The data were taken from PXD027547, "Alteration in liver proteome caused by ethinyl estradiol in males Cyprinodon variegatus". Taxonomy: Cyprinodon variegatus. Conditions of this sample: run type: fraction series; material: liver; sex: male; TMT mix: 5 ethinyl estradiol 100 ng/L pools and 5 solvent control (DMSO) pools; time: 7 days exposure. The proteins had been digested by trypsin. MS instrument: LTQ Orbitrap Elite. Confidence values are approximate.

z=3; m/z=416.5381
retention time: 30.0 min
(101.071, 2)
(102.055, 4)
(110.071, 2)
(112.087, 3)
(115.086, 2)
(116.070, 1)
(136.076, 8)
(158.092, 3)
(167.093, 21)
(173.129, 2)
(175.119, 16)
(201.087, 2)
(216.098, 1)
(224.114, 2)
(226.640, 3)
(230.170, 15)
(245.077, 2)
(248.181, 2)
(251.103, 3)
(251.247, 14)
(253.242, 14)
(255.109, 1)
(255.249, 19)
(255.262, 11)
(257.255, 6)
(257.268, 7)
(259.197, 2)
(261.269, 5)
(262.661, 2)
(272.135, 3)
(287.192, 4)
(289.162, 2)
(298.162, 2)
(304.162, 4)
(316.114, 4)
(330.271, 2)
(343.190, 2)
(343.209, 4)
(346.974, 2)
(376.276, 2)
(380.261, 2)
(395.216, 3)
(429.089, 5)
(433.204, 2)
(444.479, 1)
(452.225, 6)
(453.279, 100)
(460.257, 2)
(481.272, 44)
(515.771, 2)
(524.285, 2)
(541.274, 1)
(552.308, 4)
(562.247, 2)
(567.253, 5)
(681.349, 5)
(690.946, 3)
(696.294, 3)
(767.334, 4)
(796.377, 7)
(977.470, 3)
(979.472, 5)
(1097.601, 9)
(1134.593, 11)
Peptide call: (tmt)-GH(cam)AEDYNR - 90%
Chemical formula: C49[13C]4H79N16[15N]O18; Bonds covered: 7 of 7; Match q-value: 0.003; Measured neutral mass: 1246.592 Da; Order not fixed by the main ion series: none
What each peak is:
(101.071, 2) <?>
(102.055, 4) <E immonium>
(110.071, 2) <H immonium>
(112.087, 3) <R-NH3 immonium>
(115.086, 2) <?>
(116.070, 1) <?>
(136.076, 8) <Y immonium>
(158.092, 3) <y1-NH3>
(167.093, 21) <?>
(173.129, 2) <?>
(175.119, 16) <y1>
(201.087, 2) <int(AE)>
(216.098, 1) <?>
(224.114, 2) <?>
(226.640, 3) <?>
(230.170, 15) <whole tag>
(245.077, 2) <int(ED)>
(248.181, 2) <?>
(251.103, 3) <?>
(251.247, 14) <?>
(253.242, 14) <?>
(255.109, 1) <?>
(255.249, 19) <?>
(255.262, 11) <?>
(257.255, 6) <?>
(257.268, 7) <?>
(259.197, 2) <a1>
(261.269, 5) <?>
(262.661, 2) <?>
(272.135, 3) <y2-NH3>
(287.192, 4) <b1>
(289.162, 2) <y2>
(298.162, 2) <?>
(304.162, 4) <?>
(316.114, 4) <int(AED)>
(330.271, 2) <?>
(343.190, 2) <?>
(343.209, 4) <?>
(346.974, 2) <?>
(376.276, 2) <?>
(380.261, 2) <?>
(395.216, 3) <?>
(429.089, 5) <?>
(433.204, 2) <?>
(444.479, 1) <?>
(452.225, 6) <y3>
(453.279, 100) <a2>
(460.257, 2) <?>
(481.272, 44) <b2>
(515.771, 2) <?>
(524.285, 2) <?>
(541.274, 1) <?>
(552.308, 4) <b3>
(562.247, 2) <?>
(567.253, 5) <y4>
(681.349, 5) <b4>
(690.946, 3) <?>
(696.294, 3) <y5>
(767.334, 4) <y6>
(796.377, 7) <b5>
(977.470, 3) <?>
(979.472, 5) <?>
(1097.601, 9) <?>
(1134.593, 11) <?>